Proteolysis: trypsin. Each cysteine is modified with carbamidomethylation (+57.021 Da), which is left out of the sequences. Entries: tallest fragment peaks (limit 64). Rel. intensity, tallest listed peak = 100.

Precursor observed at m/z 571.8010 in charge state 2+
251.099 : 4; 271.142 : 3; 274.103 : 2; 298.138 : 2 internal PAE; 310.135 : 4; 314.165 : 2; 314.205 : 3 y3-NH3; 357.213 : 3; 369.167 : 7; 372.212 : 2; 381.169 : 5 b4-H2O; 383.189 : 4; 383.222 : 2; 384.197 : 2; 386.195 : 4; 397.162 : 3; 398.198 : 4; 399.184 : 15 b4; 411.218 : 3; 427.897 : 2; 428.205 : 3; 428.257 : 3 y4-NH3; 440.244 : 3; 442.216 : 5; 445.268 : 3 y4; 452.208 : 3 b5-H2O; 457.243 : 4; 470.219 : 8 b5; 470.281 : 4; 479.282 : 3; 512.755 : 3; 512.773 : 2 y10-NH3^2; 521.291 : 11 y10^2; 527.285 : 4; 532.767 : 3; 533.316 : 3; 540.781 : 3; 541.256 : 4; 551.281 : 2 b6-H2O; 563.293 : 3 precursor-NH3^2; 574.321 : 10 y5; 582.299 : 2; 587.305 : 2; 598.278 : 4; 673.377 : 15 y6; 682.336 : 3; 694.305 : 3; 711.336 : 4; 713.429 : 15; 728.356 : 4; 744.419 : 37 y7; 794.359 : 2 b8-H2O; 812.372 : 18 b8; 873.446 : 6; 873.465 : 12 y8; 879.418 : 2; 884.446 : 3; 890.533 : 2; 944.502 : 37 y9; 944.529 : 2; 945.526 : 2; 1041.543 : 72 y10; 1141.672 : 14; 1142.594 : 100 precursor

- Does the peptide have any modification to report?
  Nope.

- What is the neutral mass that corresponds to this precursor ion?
  1141.587 Da, from (m/z − 1.00728) × 2.

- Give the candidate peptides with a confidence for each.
  TPAEAVENLAK (99%)

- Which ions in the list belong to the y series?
  y4, y5, y6, y7, y8, y9 and y10.

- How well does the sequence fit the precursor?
  That is an error of -9.1 ppm, since the calculated m/z is 571.8062.